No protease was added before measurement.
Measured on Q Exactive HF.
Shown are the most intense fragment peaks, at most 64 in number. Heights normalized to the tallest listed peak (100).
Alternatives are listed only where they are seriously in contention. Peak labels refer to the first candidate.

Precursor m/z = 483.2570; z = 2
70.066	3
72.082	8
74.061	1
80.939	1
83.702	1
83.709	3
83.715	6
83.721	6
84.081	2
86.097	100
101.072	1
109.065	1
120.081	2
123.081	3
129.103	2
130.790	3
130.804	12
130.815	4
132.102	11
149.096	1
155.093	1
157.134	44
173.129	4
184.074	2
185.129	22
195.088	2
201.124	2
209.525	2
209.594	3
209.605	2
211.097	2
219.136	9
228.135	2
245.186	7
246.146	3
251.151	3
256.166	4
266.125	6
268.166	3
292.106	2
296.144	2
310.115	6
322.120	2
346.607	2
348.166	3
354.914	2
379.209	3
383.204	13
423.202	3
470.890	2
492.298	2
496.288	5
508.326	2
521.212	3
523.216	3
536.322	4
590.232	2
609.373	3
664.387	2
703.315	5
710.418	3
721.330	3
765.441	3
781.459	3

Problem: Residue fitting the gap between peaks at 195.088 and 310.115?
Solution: Gap of 115.027 observed, consistent with residue mass 115.027 for aspartate (D).

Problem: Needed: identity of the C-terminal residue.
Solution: L/I (leucine or isoleucine).

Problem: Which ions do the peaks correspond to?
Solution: 132.102 (y1), 245.186 (y2), 195.088 (b2), 310.115 (b3), 521.212 (b5), 721.330 (b7), 292.106 (b3-H2O), 703.315 (b7-H2O), 70.066 (imm P), 86.097 (imm L/I)

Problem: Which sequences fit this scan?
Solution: GHDPNLSLL [85%]; alternatively HGDSPNLLI [10%]
More than one peptide fits the precursor and some of the fragments.

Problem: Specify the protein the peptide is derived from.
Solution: Centrosomal protein of 85 kDa (CEP85, Q6P2H3), residues 697 to 705.

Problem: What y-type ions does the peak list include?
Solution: y1 and y2.

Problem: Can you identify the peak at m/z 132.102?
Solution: m/z 132.102 is due to y1, that is, the last residue (L), charge 1+.